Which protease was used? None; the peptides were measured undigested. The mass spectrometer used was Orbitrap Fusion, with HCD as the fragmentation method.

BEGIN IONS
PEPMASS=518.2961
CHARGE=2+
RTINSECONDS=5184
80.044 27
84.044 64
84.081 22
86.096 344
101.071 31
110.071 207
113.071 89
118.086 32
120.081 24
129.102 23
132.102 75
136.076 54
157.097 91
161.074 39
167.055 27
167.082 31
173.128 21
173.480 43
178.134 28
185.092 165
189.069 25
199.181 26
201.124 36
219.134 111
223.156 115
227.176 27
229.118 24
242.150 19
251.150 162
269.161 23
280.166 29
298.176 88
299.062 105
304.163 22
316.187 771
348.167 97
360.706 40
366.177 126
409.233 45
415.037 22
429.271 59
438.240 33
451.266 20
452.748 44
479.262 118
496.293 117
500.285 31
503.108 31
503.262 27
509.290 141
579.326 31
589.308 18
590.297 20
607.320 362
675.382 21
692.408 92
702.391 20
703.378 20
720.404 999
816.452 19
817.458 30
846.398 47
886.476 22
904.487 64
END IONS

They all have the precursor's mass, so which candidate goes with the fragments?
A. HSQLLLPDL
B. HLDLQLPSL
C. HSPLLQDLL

HLDLQLPSL, choice B.

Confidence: confident, 99%
Interpreted peaks: y1 at 132.102, y2 at 219.134, y3 at 316.187, y4 at 429.271, b2 at 251.150, b3 at 366.177, b4 at 479.262, b5 at 607.320, b5++ at 304.163, b6 at 720.404, b6++ at 360.706, b7 at 817.458, b7++ at 409.233, b8 at 904.487, b8++ at 452.748, y2-H2O at 201.124, y3-H2O at 298.176, b3-H2O at 348.167, b5-H2O at 589.308, b5-NH3 at 590.297, b6-H2O at 702.391, b6-NH3 at 703.378, b8-H2O at 886.476, a2 at 223.156, a4 at 451.266, a5 at 579.326, a6 at 692.408, p-H2O++ at 509.290, internal PS-CO at 157.097, internal PS-H2O at 167.082, internal PS at 185.092, internal LD at 229.118, internal LQ at 242.150, imm. Q-NH3 at 84.044, imm. L/I at 86.096, imm. Q at 101.071, imm. H at 110.071